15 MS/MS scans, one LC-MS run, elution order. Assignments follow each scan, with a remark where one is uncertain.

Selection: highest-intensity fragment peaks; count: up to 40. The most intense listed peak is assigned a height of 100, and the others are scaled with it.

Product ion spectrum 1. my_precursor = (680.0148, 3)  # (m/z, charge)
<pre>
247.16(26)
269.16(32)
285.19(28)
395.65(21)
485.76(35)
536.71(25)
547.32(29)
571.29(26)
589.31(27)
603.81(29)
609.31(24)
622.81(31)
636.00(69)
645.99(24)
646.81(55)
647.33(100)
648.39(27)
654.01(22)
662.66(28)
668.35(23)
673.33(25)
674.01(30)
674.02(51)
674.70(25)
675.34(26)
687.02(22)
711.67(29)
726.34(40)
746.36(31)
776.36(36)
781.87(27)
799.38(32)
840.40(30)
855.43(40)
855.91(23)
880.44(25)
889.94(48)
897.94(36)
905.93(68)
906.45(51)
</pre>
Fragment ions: 547.32 -> y5, 485.76 -> y9²⁺, 855.43 -> y16²⁺, 905.93 -> y17²⁺, 646.81 -> b12²⁺, 746.36 -> b14²⁺, 648.39 -> b6-H2O, 673.33 -> b13-H2O²⁺, 880.44 -> b17-H2O²⁺, 674.01 -> p-H2O³⁺
Likeliest peptide: VKTISHESGEHSAQGKTKN (prob. 90%)

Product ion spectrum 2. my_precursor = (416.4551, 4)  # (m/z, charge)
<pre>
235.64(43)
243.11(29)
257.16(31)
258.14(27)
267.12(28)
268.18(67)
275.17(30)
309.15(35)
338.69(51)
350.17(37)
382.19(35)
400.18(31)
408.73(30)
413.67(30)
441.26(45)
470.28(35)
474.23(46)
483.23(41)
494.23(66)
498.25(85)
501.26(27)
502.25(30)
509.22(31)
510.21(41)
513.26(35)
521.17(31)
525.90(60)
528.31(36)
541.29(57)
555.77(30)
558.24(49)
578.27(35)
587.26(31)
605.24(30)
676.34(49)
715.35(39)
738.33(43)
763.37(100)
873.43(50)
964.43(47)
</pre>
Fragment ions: 275.17 -> y2, 676.34 -> y5, 763.37 -> y6, 382.19 -> y6²⁺, 964.43 -> y8, 441.26 -> b5, 494.23 -> b12²⁺, 258.14 -> y2-NH3, 738.33 -> y15-NH3²⁺
Likeliest peptide: AVRGGGGGSSNSTHYQK (prob. 90%)

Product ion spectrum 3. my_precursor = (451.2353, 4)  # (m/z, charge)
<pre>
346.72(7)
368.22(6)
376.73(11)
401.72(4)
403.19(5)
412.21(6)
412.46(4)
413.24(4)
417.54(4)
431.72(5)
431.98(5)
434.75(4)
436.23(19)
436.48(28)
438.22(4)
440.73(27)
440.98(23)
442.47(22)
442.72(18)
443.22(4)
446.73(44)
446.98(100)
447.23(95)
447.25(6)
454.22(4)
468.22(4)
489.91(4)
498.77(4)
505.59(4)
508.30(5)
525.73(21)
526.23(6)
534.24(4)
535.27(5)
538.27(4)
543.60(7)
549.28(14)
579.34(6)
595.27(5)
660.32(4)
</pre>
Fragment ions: 376.73 -> y6²⁺, 498.77 -> y8²⁺, 468.22 -> b8²⁺, 525.73 -> b9²⁺, 508.30 -> y4-NH3, 579.34 -> y5-NH3, 368.22 -> y6-NH3²⁺, 660.32 -> b6-NH3, 595.27 -> b10-NH3²⁺, 446.73 -> p-H2O⁴⁺, 446.98 -> p-NH3⁴⁺, 447.23 -> p-NH3⁴⁺+i
Likeliest peptide: YRGRGSEEDRAPRPR (prob. 60%); else something else (prob. 40%)

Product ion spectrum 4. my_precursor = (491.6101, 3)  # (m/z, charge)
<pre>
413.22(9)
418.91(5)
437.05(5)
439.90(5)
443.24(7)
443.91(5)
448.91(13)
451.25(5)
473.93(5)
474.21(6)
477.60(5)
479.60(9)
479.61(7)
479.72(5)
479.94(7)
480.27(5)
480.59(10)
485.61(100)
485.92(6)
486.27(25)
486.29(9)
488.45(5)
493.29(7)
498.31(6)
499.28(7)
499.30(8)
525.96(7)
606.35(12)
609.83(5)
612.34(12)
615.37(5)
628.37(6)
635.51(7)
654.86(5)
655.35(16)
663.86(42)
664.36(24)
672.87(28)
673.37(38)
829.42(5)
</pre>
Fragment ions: 498.31 -> b4, 612.34 -> b5, 606.35 -> b10²⁺, 663.86 -> b11²⁺, 615.37 -> y5-H2O, 654.86 -> b11-H2O²⁺, 655.35 -> b11-NH3²⁺, 485.61 -> p-H2O³⁺
Likeliest peptide: RVLENLDRSKDK (prob. 85%); else something else (prob. 15%)

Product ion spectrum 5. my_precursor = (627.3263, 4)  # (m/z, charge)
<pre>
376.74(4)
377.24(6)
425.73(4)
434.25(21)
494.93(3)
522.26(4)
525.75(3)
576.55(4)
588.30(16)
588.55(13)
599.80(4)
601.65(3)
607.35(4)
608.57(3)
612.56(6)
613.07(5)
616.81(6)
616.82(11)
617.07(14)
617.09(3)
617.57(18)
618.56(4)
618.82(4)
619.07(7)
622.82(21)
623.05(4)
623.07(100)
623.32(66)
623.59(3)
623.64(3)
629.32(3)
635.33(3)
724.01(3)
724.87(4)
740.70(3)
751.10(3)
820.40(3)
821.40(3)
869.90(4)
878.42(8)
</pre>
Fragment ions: 376.74 -> y6²⁺, 434.25 -> y7²⁺, 635.33 -> y11²⁺, 494.93 -> y13³⁺, 820.40 -> b14²⁺, 425.73 -> y7-NH3²⁺, 622.82 -> p-H2O⁴⁺, 623.07 -> p-NH3⁴⁺, 623.32 -> p-NH3⁴⁺+i
Likeliest peptide: SYRGLQYRGRGSEEDRAPRPR (prob. 60%); else something else (prob. 40%)

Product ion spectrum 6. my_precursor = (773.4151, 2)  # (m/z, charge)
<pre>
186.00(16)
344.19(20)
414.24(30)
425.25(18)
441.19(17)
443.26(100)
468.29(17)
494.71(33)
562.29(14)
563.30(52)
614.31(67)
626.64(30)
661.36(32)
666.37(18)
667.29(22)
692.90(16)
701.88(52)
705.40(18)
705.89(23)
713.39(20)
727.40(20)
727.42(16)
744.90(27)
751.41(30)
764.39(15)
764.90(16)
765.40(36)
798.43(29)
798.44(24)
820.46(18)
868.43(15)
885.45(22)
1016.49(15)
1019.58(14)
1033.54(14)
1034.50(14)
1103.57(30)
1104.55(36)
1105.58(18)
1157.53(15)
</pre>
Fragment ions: 614.31 -> y5, 727.40 -> y6, 798.43 -> y7, 885.45 -> y8, 1103.57 -> y10, 744.90 -> y14²⁺, 344.19 -> b4, 443.26 -> b5, 661.36 -> b7, 868.43 -> y8-NH3, 425.25 -> b5-H2O, 764.39 -> p-H2O²⁺, 764.90 -> p-NH3²⁺
Likeliest peptide: GSAKVAFSAIRSTNH (prob. 99%)

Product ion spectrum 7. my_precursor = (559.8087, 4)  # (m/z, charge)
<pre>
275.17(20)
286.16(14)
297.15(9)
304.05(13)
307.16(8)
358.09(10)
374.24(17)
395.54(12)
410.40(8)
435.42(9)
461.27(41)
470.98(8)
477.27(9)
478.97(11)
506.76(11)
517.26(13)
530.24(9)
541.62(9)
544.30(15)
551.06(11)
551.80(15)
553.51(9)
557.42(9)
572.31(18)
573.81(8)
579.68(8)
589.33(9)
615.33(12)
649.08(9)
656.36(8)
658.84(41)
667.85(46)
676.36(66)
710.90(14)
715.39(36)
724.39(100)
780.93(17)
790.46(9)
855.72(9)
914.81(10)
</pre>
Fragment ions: 275.17 -> y3, 374.24 -> y4, 461.27 -> y5, 589.33 -> y6, 676.36 -> y7, 573.81 -> b11²⁺, 667.85 -> b13²⁺, 724.39 -> b14²⁺, 780.93 -> b15²⁺, 572.31 -> y6-NH3, 286.16 -> y6-H2O²⁺, 615.33 -> b12-H2O²⁺, 658.84 -> b13-H2O²⁺, 715.39 -> b14-H2O²⁺
Likeliest peptide: AGPHIKRGNNTTSLLSQSVAKG (prob. 90%)

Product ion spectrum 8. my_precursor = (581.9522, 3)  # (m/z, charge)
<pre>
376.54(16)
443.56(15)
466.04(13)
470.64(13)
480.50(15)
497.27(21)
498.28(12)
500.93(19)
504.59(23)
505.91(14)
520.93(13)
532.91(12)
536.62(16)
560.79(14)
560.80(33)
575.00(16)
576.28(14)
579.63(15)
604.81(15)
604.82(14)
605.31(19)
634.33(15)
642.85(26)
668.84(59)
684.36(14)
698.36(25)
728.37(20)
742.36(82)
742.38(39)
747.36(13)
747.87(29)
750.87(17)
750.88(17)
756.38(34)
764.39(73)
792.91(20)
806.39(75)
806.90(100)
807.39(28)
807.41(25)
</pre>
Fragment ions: 764.39 -> y12²⁺, 604.81 -> b10²⁺, 668.84 -> b11²⁺, 742.36 -> b12²⁺, 806.39 -> b13²⁺, 576.28 -> p-NH3³⁺, 605.31 -> b10²⁺+i, 806.90 -> b13²⁺+i
Likeliest peptide: SEPQPRRLEDQFQN (prob. 90%)

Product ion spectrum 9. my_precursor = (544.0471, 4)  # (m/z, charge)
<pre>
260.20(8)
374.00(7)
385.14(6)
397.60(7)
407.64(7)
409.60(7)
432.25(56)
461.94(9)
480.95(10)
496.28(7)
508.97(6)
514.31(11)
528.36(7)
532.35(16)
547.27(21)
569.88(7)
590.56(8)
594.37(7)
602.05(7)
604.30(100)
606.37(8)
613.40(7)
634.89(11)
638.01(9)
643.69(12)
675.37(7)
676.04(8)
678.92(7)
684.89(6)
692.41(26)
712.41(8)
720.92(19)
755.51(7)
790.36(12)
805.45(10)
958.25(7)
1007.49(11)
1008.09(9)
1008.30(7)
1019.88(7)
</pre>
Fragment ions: 432.25 -> y4, 547.27 -> y5, 604.30 -> y6, 790.36 -> y8, 643.69 -> y18³⁺, 514.31 -> b4, 755.51 -> b6, 634.89 -> b11²⁺, 692.41 -> b12²⁺, 461.94 -> b12³⁺, 720.92 -> b13²⁺, 480.95 -> b13³⁺, 712.41 -> b13-NH3²⁺, 805.45 -> b15-NH3²⁺
Likeliest peptide: MLLRIKKSIQGDGEGDGDLK (prob. 90%)

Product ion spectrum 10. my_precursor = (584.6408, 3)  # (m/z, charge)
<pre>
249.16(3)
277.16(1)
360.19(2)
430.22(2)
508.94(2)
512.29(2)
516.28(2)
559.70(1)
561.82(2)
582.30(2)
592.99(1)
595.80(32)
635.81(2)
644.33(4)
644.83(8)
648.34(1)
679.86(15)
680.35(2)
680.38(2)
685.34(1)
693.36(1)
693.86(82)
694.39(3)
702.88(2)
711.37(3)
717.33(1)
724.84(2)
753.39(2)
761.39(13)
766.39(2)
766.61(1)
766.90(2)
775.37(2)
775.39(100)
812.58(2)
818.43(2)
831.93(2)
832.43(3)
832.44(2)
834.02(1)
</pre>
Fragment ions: 818.43 -> y9, 595.80 -> b12²⁺, 644.33 -> b13²⁺, 693.86 -> b14²⁺, 775.39 -> b15²⁺, 831.93 -> b16²⁺, 635.81 -> b13-NH3²⁺, 685.34 -> b14-NH3²⁺, 766.39 -> b15-H2O²⁺, 249.16 -> YL-CO internal, 277.16 -> YL internal, 832.43 -> b16²⁺+i
Likeliest peptide: KGNYSERVGAGAPVYLA (prob. 90%)

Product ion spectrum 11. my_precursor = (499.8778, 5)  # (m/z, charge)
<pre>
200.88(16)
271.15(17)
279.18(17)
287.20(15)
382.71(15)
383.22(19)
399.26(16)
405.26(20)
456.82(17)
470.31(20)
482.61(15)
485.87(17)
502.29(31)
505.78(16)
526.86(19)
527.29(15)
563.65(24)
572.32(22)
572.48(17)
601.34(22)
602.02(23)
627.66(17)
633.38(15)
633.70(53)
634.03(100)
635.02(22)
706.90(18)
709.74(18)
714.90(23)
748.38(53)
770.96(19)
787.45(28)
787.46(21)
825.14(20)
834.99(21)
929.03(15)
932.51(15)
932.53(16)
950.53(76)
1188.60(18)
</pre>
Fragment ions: 748.38 -> y7, 482.61 -> y13³⁺, 787.46 -> y14²⁺, 601.34 -> y16³⁺, 633.70 -> y17³⁺, 709.74 -> y19³⁺, 714.90 -> y13-NH3²⁺, 834.99 -> y15-H2O²⁺, 634.03 -> y17³⁺+i
Likeliest peptide: TAPVPMPDLKNVRSKIGSTENLK (prob. 90%)

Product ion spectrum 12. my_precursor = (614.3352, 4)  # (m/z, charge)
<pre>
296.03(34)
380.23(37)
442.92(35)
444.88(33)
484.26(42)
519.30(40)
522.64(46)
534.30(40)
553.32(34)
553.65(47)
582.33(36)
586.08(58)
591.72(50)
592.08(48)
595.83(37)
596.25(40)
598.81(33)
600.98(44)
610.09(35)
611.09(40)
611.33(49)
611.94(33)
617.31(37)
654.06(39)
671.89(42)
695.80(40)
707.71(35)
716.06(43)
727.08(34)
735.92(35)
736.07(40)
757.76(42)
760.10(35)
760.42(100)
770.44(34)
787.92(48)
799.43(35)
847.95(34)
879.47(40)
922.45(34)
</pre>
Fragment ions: 519.30 -> y9²⁺, 534.30 -> y14³⁺, 553.32 -> y15³⁺, 586.08 -> y21⁴⁺, 484.26 -> b9²⁺, 617.31 -> b11²⁺, 760.10 -> b20³⁺, 610.09 -> p-NH3⁴⁺, 553.65 -> y15³⁺+i
Likeliest peptide: (ac)-AAQKINEGLEHLAKAEKYLKTG (prob. 60%); else something else (prob. 40%)

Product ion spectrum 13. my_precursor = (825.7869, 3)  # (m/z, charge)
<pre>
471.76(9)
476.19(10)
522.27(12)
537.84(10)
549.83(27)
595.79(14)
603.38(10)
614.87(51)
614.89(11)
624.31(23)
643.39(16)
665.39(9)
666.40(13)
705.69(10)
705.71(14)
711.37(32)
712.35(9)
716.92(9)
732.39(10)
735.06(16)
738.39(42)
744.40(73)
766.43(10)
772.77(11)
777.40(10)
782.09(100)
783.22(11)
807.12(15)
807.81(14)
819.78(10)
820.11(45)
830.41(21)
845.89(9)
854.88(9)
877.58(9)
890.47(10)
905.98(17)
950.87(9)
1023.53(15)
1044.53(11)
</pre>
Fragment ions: 665.39 -> y6, 537.84 -> y10²⁺, 614.87 -> y12²⁺, 643.39 -> y13²⁺, 716.92 -> y14²⁺, 830.41 -> b7, 522.27 -> b9²⁺, 595.79 -> b10²⁺, 624.31 -> b11²⁺, 905.98 -> b17²⁺, 819.78 -> p-H2O³⁺, 820.11 -> p-NH3³⁺
Likeliest peptide: (ac)-MEATKQVVNFGPGPAKLPHSVLL (prob. 90%)

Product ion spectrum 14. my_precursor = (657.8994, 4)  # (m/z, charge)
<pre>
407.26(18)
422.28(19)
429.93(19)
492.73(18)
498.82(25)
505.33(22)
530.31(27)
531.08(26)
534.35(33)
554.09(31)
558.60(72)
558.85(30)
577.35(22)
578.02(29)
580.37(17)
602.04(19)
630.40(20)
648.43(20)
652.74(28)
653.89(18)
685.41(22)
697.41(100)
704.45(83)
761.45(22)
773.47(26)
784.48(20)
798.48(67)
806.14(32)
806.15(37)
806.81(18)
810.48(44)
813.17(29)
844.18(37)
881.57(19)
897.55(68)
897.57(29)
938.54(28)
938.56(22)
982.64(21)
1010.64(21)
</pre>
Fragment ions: 534.35 -> y4, 704.45 -> y6, 938.54 -> y8, 697.41 -> y12²⁺, 761.45 -> y13²⁺, 578.02 -> y15³⁺, 806.15 -> y22³⁺, 784.48 -> b8, 897.55 -> b9, 1010.64 -> b10, 630.40 -> y5-NH3, 982.64 -> a10, 422.28 -> PKPV internal
Likeliest peptide: VIVTRSGAILPKPVKMSFGLLRVF (prob. 90%)

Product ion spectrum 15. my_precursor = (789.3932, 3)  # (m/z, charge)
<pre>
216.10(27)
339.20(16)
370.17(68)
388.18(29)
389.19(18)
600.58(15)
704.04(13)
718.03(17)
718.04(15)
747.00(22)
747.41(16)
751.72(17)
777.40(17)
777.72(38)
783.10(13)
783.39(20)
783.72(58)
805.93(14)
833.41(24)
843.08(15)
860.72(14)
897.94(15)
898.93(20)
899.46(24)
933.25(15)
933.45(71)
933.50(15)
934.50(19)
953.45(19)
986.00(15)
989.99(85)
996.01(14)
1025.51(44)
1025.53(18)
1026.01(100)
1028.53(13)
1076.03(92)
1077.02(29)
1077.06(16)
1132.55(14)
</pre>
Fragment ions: 953.45 -> y7, 833.41 -> y13²⁺, 897.94 -> y14²⁺, 933.45 -> y15²⁺, 989.99 -> y16²⁺, 1025.51 -> y17²⁺, 1076.03 -> y18²⁺, 216.10 -> b2, 388.18 -> b4, 370.17 -> b4-H2O, 783.39 -> p-H2O³⁺, 783.72 -> p-NH3³⁺, 1026.01 -> y17²⁺+i
Likeliest peptide: NTTAIAEAWARLDHKFDLMY (prob. 90%)

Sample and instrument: Biological source: Mus musculus. The study builds a DIA-MS peptidomics workflow for mouse plasma, using organ-derived peptides to make empirical spectral libraries. Peptide extracts from plasma and eleven organs were acquired by DDA and DIA, used to build libraries, and then applied to plasma DIA data. The sample: material: hippocampus; extract: endogenous peptide extract. Protease treatment was omitted before the peptides were measured. The instrument used was timsTOF HT.